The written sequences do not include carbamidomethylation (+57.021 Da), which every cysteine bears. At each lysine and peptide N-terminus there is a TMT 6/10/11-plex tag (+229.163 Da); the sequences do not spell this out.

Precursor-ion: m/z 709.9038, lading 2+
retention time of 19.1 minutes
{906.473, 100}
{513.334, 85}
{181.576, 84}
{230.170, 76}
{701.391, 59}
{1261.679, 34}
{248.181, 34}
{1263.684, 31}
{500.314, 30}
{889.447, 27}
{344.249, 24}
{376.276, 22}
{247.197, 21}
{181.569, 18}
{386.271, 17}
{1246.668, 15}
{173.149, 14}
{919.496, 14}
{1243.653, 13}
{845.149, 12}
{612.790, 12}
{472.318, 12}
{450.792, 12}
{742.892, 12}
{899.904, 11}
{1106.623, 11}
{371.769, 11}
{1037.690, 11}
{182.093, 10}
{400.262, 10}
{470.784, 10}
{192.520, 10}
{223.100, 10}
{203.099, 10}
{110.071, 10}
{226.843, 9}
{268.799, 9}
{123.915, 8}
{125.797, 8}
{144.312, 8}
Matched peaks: 376.276 -> y1 +K | 513.334 -> y2 +H | 919.496 -> y6 | 386.271 -> b1 +R | 500.314 -> b2 +N | 906.473 -> b6 | 889.447 -> b6-NH3 | 472.318 -> a2 | 701.391 -> p-NH3^2 | 110.071 -> Imm-H | 230.170 -> intact tag
Rank 1: RNPHGDHK
Certainty: probable
Formula: C55[13C]8H101N19[15N]2O16 | Theoretical neutral mass: 1417.7944 Da | Intensity explained: 48% | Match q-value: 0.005 | Organism: Mus musculus

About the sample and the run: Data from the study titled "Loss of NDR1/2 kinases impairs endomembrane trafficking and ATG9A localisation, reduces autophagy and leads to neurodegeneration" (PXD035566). Source species: Mus musculus. Digestion: trypsin. The peptide ions were fragmented by HCD; the mass spectrometer was Orbitrap Eclipse.